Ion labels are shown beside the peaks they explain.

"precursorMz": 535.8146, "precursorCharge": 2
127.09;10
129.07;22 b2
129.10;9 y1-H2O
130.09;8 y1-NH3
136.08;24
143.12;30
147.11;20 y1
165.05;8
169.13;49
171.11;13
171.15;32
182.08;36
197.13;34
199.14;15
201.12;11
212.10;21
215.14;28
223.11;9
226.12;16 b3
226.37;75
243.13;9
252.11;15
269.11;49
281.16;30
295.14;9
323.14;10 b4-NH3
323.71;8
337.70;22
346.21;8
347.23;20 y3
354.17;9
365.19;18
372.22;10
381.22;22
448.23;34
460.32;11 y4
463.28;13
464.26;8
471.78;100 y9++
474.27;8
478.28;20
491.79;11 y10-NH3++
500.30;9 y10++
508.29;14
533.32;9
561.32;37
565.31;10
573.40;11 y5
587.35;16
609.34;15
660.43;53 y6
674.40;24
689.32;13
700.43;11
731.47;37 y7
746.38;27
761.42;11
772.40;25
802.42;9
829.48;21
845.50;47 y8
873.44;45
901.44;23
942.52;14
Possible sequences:
  AGPNASIISLK | 99%
Monoisotopic mass: 1069.6132 Da
Matched intensity: 28%
Backbone bonds with an ion: 9 of 10
Species: Homo sapiens
Observed mass: 1069.615 Da
Stretches of unproven order: S9-L10
Probably co-isolated: EIELLQAQK, charge 2, m/z 536.31; its peaks: 243.13 (b2), 346.21 (y3), 474.27 (y4), 587.35 (y5), 700.43 (y6), 829.48 (y7)

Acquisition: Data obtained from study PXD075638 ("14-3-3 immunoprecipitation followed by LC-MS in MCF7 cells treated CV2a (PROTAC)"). The biological material was derived from Homo sapiens. Sample details: strain: MCF7; material: cells; extract: pan-14-3-3 immunoprecipitation. The proteins underwent trypsin digestion. Precursors were fragmented using HCD; instrument: Orbitrap Exploris 480.